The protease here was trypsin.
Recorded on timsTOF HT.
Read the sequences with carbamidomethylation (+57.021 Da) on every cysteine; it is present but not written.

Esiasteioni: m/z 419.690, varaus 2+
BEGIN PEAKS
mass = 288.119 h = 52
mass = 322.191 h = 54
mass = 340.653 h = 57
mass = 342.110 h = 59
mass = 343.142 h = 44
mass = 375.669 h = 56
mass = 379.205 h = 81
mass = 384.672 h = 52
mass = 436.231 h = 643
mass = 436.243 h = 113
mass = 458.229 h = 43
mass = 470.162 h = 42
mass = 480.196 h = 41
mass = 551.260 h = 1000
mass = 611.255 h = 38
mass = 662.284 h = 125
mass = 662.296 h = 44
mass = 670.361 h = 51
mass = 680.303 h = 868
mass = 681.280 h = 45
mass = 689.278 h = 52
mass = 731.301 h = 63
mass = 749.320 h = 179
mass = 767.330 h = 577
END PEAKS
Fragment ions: 322.191 is y2 +FR, 379.205 is y3 +G, 436.231 is y4 +G, 551.260 is y5 +D, 680.303 is y6 +E, 340.653 is y6^2+, 767.330 is y7 +S, 288.119 is b3 +ASE, 662.284 is y6-H2O, 749.320 is y7-H2O
Leading candidate: ASEDGGFR [confident]
Modifications: none
Calculated mass: 837.3617 Da
Bond coverage: 6 of 7
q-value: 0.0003
Order not fixed by the main ion series: F7-R8